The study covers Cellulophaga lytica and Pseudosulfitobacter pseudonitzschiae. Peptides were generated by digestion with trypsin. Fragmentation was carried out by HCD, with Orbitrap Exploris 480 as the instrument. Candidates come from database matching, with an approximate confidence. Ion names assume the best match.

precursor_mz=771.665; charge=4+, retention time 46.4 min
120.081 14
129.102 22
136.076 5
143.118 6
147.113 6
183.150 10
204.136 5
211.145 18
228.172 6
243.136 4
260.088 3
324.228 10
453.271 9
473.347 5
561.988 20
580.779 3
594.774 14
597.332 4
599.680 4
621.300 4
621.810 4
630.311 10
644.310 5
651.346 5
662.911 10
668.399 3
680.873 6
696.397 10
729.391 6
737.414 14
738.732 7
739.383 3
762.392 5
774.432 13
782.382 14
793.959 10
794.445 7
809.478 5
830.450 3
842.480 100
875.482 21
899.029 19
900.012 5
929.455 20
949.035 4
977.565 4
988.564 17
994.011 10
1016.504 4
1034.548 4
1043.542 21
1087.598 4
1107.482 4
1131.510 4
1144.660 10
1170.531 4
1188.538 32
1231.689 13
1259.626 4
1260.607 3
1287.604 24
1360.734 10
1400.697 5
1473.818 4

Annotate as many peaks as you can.
147.113 y1; 473.347 y4; 774.432 y7; 875.482 y8; 988.564 y9; 1144.660 y11; 1231.689 y12; 1360.734 y13; 680.873 y13++; 1473.818 y14; 737.414 y14++; 793.959 y15++; 842.480 y16++; 561.988 y16+++; 899.029 y17++; 599.680 y17+++; 651.346 b6; 782.382 b7; 929.455 b8; 1016.504 b9; 1131.510 b10; 1188.538 b11; 594.774 b11++; 1287.604 b12; 644.310 b12++; 1400.697 b13; 129.102 y1-H2O; 228.172 y2-H2O; 1170.531 b11-H2O; 143.118 a2; 183.150 internal LP-CO; 211.145 internal LP; 243.136 internal IE; 260.088 internal SDG; 324.228 internal LPL; 453.271 internal PLIE; 120.081 imm. F

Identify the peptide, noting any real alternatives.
{"LGIHTEMFSDGVLPLIESGVITGEDKVVK": 0.99}

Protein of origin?
Acetyl-CoA hydrolase/transferase (Celly_2056, F0REA3, Cellulophaga lytica), residues 225 to 253.

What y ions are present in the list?
y1, y4, y7, y8, y9, y11, y12, y13, y14, y15, y16 and y17.

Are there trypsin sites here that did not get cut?
Missed cleavage count: 1; located after K26.

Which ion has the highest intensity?
For m/z 842.480, the assignment is y16++: the last 16 residues (PLIESGVITGEDKVVK), charge 2+.